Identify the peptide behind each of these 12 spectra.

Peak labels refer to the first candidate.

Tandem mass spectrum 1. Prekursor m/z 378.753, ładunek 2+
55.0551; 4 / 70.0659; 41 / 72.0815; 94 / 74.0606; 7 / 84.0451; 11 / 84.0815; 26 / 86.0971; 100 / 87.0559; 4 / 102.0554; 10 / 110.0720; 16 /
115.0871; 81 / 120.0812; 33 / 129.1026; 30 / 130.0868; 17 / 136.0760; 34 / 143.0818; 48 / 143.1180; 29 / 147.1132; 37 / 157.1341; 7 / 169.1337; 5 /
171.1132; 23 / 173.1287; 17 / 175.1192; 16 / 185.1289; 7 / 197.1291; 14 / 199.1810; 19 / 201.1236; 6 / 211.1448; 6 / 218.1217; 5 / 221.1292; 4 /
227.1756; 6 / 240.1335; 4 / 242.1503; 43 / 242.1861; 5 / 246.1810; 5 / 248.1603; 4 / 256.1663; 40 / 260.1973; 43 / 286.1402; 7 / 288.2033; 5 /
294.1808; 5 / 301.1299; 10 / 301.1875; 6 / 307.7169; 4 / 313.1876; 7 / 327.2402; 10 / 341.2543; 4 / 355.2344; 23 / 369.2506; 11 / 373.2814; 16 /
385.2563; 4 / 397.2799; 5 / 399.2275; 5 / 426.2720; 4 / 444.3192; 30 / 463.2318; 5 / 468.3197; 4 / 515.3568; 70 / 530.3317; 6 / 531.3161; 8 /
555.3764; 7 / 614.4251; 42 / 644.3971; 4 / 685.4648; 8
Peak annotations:
m/z 86.10: imm(L/I)
m/z 72.08: imm(V)
m/z 115.09: a2
m/z 515.36: y5
m/z 143.08: b2
m/z 242.15: b3
m/z 260.20: y2
m/z 614.43: y6
m/z 256.17: internal AAL
m/z 147.11: y1
m/z 129.10: y1-H2O
m/z 444.32: y4
m/z 143.12: internal AV-CO
m/z 84.08: imm(K-NH3)
m/z 355.23: internal VAAL
m/z 171.11: internal AV
m/z 199.18: internal LL-CO
m/z 130.09: y1-NH3
m/z 373.28: y3
m/z 369.25: internal AALL
m/z 685.46: y7
m/z 313.19: b4
m/z 185.13: internal AL
m/z 157.13: internal AL-CO
m/z 227.18: internal LL
m/z 242.19: y2-H2O
m/z 307.72: y6++
Assignment: AAVAALLK - confident

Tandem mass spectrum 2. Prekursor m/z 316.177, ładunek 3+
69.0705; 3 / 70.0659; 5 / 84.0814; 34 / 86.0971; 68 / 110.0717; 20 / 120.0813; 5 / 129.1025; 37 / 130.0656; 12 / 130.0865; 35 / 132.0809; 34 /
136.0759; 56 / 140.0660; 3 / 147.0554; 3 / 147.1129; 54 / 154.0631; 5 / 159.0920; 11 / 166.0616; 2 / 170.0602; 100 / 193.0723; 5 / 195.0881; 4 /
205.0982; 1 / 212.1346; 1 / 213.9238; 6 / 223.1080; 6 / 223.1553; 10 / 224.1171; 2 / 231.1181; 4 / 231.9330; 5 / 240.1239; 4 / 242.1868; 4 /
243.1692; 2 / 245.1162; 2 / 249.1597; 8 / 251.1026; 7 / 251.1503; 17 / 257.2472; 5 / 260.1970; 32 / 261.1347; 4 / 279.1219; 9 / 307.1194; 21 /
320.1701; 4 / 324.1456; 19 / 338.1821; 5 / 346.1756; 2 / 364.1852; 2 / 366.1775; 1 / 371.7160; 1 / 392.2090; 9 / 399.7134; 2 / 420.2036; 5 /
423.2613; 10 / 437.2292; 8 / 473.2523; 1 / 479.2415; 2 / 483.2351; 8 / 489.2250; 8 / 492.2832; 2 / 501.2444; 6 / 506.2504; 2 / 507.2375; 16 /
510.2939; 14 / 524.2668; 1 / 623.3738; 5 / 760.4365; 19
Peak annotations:
m/z 86.10: imm(L/I)
m/z 136.08: imm(Y)
m/z 147.11: y1
m/z 129.10: y1-H2O
m/z 130.09: y1-NH3
m/z 84.08: imm(K-NH3)
m/z 260.20: y2
m/z 110.07: imm(H)
m/z 760.44: y6
m/z 324.15: b2
m/z 251.15: internal HL
m/z 510.29: y4
m/z 159.09: imm(W)
m/z 223.16: internal HL-CO
m/z 423.26: y3
m/z 437.23: b3
m/z 251.10: internal SY
m/z 223.11: internal SY-CO
m/z 501.24: internal HLSY
m/z 338.18: internal HLS
m/z 623.37: y5
m/z 242.19: y2-H2O
m/z 320.17: internal HLS-H2O
m/z 506.25: b4-H2O
m/z 346.18: internal LSY-H2O
m/z 364.19: internal LSY
m/z 243.17: y2-NH3
m/z 492.28: y4-H2O
m/z 371.72: y6-H2O++
m/z 212.13: y3++
m/z 524.27: b4
Assignment: WHLSYIK - confident

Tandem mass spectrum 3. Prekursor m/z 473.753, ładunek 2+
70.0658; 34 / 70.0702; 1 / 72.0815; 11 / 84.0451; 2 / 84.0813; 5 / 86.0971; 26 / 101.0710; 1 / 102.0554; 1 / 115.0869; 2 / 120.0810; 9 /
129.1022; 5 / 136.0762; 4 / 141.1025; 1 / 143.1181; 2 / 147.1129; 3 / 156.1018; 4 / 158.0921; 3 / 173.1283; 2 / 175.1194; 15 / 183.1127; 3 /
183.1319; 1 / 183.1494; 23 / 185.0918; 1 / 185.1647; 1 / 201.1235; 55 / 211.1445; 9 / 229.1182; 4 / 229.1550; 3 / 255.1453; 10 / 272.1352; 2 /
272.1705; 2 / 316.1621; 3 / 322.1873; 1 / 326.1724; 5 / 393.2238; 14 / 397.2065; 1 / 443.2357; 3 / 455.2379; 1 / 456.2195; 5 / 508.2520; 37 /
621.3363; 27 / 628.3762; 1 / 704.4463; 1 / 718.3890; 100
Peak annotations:
m/z 718.39: y6
m/z 201.12: a2
m/z 508.25: y4
m/z 70.07: imm(P)
m/z 621.34: y5
m/z 86.10: imm(L/I)
m/z 183.15: internal IP-CO
m/z 175.12: y1
m/z 393.22: y3
m/z 120.08: imm(F)
m/z 211.14: internal IP
m/z 326.17: b3
m/z 229.12: b2
m/z 158.09: y1-NH3
m/z 322.19: y2
m/z 397.21: internal PLDA
Assignment: DIPLDAFR - confident

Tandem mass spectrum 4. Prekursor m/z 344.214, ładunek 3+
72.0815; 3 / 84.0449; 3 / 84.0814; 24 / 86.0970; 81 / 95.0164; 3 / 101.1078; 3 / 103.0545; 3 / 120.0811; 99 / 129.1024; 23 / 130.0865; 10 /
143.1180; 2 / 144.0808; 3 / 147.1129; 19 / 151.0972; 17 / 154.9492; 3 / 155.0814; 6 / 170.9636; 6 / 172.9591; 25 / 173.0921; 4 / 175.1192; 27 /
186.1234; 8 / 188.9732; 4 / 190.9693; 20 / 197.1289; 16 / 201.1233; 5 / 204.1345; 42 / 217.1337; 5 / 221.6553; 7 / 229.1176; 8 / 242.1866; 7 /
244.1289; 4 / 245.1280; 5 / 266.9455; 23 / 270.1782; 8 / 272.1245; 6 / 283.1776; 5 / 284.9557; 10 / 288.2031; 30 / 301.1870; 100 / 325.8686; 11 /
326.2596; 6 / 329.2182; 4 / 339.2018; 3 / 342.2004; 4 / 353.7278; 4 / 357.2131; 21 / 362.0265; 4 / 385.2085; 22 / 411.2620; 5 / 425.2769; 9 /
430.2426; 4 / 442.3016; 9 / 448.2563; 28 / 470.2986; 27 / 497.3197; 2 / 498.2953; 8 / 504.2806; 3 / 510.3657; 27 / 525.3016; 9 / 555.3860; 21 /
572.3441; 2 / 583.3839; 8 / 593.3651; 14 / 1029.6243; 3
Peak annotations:
m/z 301.19: y3
m/z 120.08: imm(F)
m/z 86.10: imm(L/I)
m/z 204.13: y2
m/z 448.26: y4
m/z 470.30: b4
m/z 84.08: imm(K-NH3)
m/z 129.10: y1-H2O
m/z 357.21: b3
m/z 555.39: a5
m/z 147.11: y1
m/z 151.10: y3++
m/z 130.09: y1-NH3
m/z 442.30: a4
m/z 186.12: y2-H2O
m/z 229.12: internal DI
m/z 583.38: b5
m/z 242.19: b2
m/z 155.08: internal PG
m/z 283.18: y3-H2O
m/z 217.13: internal FP-CO
m/z 201.12: internal DI-CO
m/z 245.13: internal FP
m/z 342.20: internal DII
m/z 329.22: a3
m/z 430.24: y4-H2O
m/z 244.13: internal KD
m/z 339.20: b3-H2O
m/z 101.11: imm(K)
Assignment: LKDIIFPGK - confident

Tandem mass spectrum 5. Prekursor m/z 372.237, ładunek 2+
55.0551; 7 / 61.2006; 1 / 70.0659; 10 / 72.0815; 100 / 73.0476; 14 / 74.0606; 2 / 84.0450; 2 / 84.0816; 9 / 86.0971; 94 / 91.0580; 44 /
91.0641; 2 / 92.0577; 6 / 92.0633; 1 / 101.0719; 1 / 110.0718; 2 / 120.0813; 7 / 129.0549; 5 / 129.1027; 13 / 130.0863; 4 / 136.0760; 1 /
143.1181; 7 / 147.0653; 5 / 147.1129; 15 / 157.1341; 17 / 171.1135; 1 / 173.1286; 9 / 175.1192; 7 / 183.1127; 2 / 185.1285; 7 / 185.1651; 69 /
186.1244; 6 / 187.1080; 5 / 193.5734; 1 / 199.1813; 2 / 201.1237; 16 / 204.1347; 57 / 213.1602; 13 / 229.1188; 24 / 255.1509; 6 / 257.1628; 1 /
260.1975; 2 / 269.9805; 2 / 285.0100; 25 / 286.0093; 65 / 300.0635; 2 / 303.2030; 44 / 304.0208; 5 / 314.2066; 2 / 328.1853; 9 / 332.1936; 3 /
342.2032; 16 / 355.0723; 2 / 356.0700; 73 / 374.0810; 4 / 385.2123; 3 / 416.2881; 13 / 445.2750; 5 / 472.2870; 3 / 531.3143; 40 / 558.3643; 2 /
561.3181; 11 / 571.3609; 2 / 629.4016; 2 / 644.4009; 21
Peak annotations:
m/z 72.08: imm(V)
m/z 86.10: imm(L/I)
m/z 185.17: a2
m/z 204.13: y2
m/z 303.20: y3
m/z 531.31: y5
m/z 229.12: internal LD
m/z 644.40: y6
m/z 342.20: internal LDI
m/z 201.12: internal LD-CO
m/z 147.11: y1
m/z 416.29: y4
m/z 129.10: y1-H2O
m/z 213.16: b2
m/z 84.08: imm(K-NH3)
m/z 328.19: b3
m/z 186.12: y2-H2O
m/z 187.11: y2-NH3
m/z 130.09: y1-NH3
Assignment: VLDIVGK - confident

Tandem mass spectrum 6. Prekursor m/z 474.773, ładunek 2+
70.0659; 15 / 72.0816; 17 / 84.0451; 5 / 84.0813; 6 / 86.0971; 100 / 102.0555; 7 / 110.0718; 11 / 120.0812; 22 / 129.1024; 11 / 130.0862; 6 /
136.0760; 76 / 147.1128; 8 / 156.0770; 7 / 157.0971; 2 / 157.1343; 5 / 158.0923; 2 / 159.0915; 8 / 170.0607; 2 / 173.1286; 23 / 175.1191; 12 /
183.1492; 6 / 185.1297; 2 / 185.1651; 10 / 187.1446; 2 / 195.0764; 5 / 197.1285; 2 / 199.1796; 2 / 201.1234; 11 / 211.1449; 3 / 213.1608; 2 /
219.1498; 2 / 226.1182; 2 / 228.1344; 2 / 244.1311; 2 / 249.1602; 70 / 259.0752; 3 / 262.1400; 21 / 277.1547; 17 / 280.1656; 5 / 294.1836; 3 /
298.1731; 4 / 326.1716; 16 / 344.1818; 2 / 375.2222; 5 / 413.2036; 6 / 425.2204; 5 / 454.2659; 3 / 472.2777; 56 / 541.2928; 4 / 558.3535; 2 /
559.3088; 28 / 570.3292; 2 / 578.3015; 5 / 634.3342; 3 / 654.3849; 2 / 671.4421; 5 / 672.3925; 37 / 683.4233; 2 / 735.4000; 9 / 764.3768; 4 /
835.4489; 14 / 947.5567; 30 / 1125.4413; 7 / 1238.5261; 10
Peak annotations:
m/z 86.10: imm(L/I)
m/z 136.08: imm(Y)
m/z 249.16: a2
m/z 472.28: y4
m/z 672.39: y6
m/z 559.31: y5
m/z 173.13: internal LS-CO
m/z 262.14: y2
m/z 277.15: b2
m/z 326.17: internal PLD
m/z 70.07: imm(P)
m/z 835.45: y7
m/z 201.12: internal LS
m/z 129.10: y1-H2O
m/z 147.11: y1
m/z 413.20: internal SPLD
m/z 84.08: imm(K-NH3)
m/z 130.09: y1-NH3
m/z 183.15: internal PL-CO
m/z 375.22: y3
m/z 541.29: y5-H2O
m/z 211.14: internal PL
m/z 454.27: y4-H2O
m/z 654.38: y6-H2O
m/z 244.13: y2-H2O
Assignment: LYLSPLDK - confident

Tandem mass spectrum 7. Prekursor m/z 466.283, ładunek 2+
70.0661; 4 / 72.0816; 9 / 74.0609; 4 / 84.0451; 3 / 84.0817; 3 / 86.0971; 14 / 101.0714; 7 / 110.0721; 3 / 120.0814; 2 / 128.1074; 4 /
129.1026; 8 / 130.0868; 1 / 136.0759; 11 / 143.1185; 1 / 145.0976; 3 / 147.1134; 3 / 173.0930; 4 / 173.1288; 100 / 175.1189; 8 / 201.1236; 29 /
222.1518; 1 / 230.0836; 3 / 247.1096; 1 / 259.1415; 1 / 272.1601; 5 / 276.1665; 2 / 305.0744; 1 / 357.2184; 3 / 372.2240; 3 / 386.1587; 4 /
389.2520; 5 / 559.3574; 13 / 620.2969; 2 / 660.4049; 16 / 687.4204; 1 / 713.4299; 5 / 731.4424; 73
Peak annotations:
m/z 173.13: a2
m/z 731.44: y7
m/z 201.12: b2
m/z 660.40: y6
m/z 86.10: imm(L/I)
m/z 559.36: y5
m/z 72.08: imm(V)
m/z 175.12: y1
m/z 713.43: y7-H2O
m/z 272.16: b3
m/z 389.25: y3
m/z 173.09: internal AT
m/z 74.06: a1
m/z 372.22: y3-NH3
m/z 357.22: y7-H2O++
m/z 145.10: internal AT-CO
m/z 276.17: y2
m/z 259.14: y2-NH3
Assignment: TVATGIITR - confident

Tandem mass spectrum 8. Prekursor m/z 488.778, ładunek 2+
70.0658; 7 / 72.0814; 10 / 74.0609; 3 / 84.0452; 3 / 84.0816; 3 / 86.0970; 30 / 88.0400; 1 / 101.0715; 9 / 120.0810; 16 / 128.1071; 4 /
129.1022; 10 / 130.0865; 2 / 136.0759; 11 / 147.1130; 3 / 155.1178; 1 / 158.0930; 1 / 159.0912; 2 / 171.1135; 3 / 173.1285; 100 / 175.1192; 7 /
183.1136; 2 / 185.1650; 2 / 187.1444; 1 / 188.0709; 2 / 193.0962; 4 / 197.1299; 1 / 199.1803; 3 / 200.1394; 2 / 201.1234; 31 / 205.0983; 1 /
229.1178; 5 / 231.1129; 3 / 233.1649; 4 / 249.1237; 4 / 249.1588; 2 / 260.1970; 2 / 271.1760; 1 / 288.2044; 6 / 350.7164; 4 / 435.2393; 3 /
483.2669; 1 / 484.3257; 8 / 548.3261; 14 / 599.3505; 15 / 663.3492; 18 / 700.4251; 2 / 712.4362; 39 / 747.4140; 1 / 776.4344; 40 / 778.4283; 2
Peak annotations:
m/z 173.13: a2
m/z 776.43: y6
m/z 712.44: y6-CH4SO
m/z 201.12: b2
m/z 86.10: imm(L/I)
m/z 663.35: y5
m/z 599.35: y5-CH4SO
m/z 548.33: y4
m/z 72.08: imm(V)
m/z 484.33: y4-CH4SO
m/z 175.12: y1
m/z 288.20: y2
m/z 229.12: internal LD
m/z 74.06: a1
m/z 435.24: y3
m/z 183.11: b2-H2O
m/z 271.18: y2-NH3
m/z 88.04: imm(D)
m/z 158.09: y1-NH3
Assignment: TVLDLM(+15.99)LR - confident

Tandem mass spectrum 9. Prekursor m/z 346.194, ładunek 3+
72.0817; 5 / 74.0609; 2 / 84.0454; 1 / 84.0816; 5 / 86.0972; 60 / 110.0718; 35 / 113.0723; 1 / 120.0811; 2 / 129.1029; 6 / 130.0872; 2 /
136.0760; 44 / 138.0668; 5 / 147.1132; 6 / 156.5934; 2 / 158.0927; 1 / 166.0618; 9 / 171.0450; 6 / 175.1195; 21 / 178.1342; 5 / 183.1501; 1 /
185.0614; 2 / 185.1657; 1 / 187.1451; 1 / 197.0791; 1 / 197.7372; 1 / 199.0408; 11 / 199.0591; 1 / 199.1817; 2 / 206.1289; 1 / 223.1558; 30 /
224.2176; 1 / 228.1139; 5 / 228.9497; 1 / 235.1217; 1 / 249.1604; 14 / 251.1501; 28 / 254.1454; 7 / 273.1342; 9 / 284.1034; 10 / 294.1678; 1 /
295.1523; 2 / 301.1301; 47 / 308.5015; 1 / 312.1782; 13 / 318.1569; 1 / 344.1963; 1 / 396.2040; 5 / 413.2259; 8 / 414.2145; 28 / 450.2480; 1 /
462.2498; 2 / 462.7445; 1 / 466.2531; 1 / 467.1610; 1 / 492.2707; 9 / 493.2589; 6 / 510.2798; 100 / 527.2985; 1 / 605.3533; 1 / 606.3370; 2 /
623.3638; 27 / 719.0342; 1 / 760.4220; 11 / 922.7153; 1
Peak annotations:
m/z 510.28: y4
m/z 86.10: imm(L/I)
m/z 301.13: internal YH
m/z 136.08: imm(Y)
m/z 110.07: imm(H)
m/z 223.16: internal HL-CO
m/z 414.21: b3
m/z 251.15: internal HL
m/z 623.36: y5
m/z 175.12: y1
m/z 249.16: a2
m/z 312.18: y2
m/z 760.42: y6
m/z 273.13: internal YH-CO
m/z 492.27: y4-H2O
m/z 413.23: y3
m/z 254.15: y6+++
m/z 396.20: b3-H2O
m/z 606.34: b5-H2O
m/z 295.15: y2-NH3
m/z 462.25: y7++
m/z 156.59: y2++
m/z 74.06: imm(T)
m/z 308.50: y7+++
m/z 158.09: y1-NH3
m/z 527.30: b4
m/z 605.35: y5-H2O
m/z 294.17: y2-H2O
Assignment: LYHLPTHR - confident

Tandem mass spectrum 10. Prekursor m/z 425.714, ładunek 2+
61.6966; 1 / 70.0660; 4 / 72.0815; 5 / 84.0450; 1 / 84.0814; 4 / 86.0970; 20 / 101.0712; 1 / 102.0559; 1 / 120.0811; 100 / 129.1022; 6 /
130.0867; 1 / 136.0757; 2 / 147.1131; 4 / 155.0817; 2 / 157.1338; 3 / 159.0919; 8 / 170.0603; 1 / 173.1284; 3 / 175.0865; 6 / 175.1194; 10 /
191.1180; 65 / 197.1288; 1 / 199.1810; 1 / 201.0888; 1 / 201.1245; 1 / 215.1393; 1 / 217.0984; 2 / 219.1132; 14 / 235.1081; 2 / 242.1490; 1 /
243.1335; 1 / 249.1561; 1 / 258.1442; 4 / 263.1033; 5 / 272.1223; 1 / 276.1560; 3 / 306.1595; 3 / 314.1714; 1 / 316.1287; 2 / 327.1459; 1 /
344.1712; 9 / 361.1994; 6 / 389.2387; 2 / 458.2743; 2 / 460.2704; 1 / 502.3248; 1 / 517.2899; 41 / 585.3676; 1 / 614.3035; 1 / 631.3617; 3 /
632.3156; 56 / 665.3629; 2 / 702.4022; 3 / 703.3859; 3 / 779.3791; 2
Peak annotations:
m/z 120.08: imm(F)
m/z 191.12: a2
m/z 632.32: y5
m/z 517.29: y4
m/z 219.11: b2
m/z 175.12: y1
m/z 344.17: y2-NH3
m/z 159.09: imm(W)
m/z 361.20: y2
m/z 263.10: internal FD
m/z 72.08: imm(V)
m/z 235.11: internal FD-CO
m/z 316.13: b3-H2O
m/z 779.38: y6
m/z 614.30: y5-H2O
m/z 272.12: internal DGV
m/z 460.27: y3
Assignment: AFDGVWR - confident

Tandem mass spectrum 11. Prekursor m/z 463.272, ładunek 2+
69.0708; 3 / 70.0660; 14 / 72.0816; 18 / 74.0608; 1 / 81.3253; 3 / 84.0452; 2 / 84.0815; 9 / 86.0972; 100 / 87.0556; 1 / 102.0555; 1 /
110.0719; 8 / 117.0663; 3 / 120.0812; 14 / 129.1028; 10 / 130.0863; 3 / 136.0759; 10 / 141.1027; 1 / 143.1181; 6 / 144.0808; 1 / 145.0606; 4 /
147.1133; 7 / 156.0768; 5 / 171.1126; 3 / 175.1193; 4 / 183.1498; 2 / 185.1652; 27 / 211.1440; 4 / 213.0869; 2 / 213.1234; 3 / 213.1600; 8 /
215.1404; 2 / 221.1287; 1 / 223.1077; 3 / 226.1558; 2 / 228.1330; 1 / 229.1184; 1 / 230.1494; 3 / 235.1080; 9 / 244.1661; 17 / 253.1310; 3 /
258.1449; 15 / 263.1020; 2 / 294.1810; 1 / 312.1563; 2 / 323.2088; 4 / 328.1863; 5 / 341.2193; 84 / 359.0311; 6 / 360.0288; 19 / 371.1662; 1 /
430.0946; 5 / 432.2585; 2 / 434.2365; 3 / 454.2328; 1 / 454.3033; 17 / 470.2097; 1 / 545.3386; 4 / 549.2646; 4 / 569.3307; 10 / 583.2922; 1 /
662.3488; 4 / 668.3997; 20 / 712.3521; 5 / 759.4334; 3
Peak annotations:
m/z 86.10: imm(L/I)
m/z 341.22: y3
m/z 185.17: internal IV-CO
m/z 668.40: y6
m/z 72.08: imm(V)
m/z 244.17: y2
m/z 454.30: y4
m/z 258.14: b3
m/z 70.07: imm(P)
m/z 569.33: y5
m/z 129.10: y1-H2O
m/z 84.08: imm(K-NH3)
m/z 213.16: internal IV
m/z 147.11: y1
m/z 143.12: internal GI-CO
m/z 328.19: internal IVD
m/z 323.21: y3-H2O
m/z 211.14: internal IP
m/z 145.06: b2
m/z 130.09: y1-NH3
m/z 117.07: a2
m/z 171.11: internal GI
m/z 230.15: a3
m/z 183.15: internal IP-CO
m/z 226.16: y2-H2O
m/z 454.23: b5-H2O
m/z 229.12: internal DI
Assignment: SGIVDIPPK - confident

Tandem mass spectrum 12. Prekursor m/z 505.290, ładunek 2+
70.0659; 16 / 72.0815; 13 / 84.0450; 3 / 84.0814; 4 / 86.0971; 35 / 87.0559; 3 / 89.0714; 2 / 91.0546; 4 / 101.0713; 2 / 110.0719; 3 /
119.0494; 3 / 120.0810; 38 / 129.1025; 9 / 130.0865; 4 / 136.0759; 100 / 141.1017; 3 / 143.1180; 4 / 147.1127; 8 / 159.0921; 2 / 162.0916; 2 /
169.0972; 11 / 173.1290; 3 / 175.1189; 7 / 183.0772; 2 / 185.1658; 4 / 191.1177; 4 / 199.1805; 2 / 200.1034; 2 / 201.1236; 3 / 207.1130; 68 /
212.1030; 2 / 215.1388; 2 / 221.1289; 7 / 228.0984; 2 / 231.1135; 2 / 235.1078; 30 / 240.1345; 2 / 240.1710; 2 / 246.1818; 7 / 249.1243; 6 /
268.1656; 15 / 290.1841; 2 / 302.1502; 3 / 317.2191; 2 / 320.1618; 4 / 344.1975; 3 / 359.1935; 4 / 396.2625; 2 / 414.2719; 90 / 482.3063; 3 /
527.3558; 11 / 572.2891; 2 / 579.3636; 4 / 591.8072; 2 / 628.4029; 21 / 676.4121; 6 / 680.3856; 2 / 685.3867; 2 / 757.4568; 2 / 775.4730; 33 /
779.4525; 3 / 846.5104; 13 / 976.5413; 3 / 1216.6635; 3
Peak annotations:
m/z 136.08: imm(Y)
m/z 414.27: y4
m/z 207.11: a2
m/z 120.08: imm(F)
m/z 86.10: imm(L/I)
m/z 775.47: y7
m/z 235.11: b2
m/z 628.40: y6
m/z 70.07: imm(P)
m/z 268.17: internal PAV
m/z 846.51: y8
m/z 72.08: imm(V)
m/z 169.10: internal PA
m/z 527.36: y5
m/z 129.10: y1-H2O
m/z 147.11: y1
m/z 221.13: internal FT-CO
m/z 246.18: y2
m/z 249.12: internal FT
m/z 84.08: imm(K-NH3)
m/z 320.16: internal AFT
m/z 130.09: y1-NH3
m/z 141.10: internal PA-CO
m/z 302.15: internal AFT-H2O
m/z 231.11: internal FT-H2O
m/z 317.22: y3
m/z 215.14: internal TI
m/z 757.46: y7-H2O
m/z 396.26: y4-H2O
Assignment: YAFTIPAVK - confident

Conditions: The sample comes from Sordaria macrospora. Proteolysis was carried out with trypsin. Measured on Q Exactive HF. Processing: isotope clusters collapsed and converted to charge 1; other peaks left as measured.